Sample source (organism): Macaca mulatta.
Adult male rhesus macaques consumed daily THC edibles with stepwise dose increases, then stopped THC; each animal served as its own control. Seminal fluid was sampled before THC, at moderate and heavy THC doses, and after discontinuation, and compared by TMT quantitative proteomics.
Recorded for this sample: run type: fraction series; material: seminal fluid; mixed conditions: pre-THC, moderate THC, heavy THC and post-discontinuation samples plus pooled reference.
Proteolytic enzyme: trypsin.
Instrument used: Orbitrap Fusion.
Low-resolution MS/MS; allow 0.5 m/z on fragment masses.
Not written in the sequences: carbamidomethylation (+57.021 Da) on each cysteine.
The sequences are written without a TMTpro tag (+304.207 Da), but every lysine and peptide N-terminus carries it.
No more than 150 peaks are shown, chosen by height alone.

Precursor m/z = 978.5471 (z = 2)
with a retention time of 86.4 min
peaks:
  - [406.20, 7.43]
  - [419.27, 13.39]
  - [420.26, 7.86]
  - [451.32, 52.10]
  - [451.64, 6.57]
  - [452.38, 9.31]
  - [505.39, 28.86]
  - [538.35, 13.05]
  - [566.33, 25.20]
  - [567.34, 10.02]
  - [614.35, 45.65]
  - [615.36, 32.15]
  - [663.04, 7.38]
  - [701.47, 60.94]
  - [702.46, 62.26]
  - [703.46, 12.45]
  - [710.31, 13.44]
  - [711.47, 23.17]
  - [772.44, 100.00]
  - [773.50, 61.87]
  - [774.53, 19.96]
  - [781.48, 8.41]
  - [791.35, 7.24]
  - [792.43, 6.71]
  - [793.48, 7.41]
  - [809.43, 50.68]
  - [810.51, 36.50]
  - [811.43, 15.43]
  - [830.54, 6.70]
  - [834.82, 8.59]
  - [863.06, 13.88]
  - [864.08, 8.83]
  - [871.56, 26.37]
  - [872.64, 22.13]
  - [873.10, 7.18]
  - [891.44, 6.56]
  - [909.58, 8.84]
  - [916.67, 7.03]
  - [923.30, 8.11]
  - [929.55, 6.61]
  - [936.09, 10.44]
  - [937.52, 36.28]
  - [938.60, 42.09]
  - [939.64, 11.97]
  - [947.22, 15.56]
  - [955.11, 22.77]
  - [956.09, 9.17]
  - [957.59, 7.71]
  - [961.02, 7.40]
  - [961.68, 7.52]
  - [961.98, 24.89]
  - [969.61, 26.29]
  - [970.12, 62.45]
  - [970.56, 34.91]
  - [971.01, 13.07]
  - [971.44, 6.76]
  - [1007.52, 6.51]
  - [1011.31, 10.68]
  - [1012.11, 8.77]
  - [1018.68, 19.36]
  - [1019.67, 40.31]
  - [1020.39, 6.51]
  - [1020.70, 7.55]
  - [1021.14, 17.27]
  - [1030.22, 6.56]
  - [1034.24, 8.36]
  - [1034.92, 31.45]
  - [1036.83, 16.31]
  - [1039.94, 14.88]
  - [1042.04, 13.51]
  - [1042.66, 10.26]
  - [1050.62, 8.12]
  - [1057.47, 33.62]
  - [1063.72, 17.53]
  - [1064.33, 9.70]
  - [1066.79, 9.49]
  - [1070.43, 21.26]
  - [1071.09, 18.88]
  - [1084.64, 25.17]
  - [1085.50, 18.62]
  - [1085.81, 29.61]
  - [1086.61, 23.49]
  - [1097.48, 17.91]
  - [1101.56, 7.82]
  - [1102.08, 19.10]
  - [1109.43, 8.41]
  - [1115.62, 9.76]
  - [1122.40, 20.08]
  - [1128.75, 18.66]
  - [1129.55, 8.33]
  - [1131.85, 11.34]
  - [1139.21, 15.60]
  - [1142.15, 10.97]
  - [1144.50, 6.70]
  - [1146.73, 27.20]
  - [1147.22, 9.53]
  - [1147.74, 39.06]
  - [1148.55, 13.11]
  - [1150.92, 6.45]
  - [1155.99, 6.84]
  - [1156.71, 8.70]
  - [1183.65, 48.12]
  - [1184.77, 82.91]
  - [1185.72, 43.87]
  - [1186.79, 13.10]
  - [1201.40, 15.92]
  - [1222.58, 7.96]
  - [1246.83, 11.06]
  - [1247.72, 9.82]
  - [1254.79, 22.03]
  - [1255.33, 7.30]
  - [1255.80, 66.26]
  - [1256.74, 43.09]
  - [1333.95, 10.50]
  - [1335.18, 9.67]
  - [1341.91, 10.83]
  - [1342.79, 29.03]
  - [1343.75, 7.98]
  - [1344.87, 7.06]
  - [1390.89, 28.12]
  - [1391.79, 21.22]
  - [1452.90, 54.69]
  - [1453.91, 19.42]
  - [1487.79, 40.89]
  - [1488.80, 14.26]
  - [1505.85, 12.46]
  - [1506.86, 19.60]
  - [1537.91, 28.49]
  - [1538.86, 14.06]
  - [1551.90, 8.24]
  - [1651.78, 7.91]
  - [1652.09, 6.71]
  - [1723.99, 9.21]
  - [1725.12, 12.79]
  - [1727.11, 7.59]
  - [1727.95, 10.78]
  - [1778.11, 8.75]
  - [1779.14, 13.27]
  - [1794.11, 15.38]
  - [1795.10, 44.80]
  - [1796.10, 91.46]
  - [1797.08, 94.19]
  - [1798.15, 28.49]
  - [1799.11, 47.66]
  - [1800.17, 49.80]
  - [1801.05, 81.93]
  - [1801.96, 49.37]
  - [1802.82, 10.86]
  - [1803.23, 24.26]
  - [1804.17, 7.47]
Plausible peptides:
1) NFGSVQ[Deamidated]FVASYK (prob. 0.70)
2) NFGSVQFVASYK isolated at M+1 (prob. 0.10)
3) anything else (prob. 0.20)
The extra dalton could be deamidation or an isotope peak.
Precursor neutral mass: 1955.080 Da
Assigned peaks under the best match:
- 451.32: y1
- 614.35: y2
- 701.47: y3
- 772.44: y4
- 871.56: y5
- 1018.68: y6
- 1147.74: y7
- 1246.83: y8
- 1333.95: y9
- 1390.89: y10
- 1537.91: y11
- 419.27: b1
- 566.33: b2
- 710.31: b4
- 809.43: b5
- 938.60: b6
- 1085.81: b7
- 1184.77: b8
- 1255.80: b9
- 1342.79: b10
- 1505.85: b11
- 791.35: b5-H2O
- 1487.79: b11-H2O
- 538.35: a2
- 781.48: a5
- 969.61: p-H2O^2
- 567.34: b2+i
- 773.50: y4+i
- 939.64: b6+i
- 1086.61: b7+i
- 1148.55: y7+i
- 1185.72: b8+i
- 1247.72: y8+i
- 1256.74: b9+i
- 1343.75: b10+i
- 1391.79: y10+i
- 1538.86: y11+i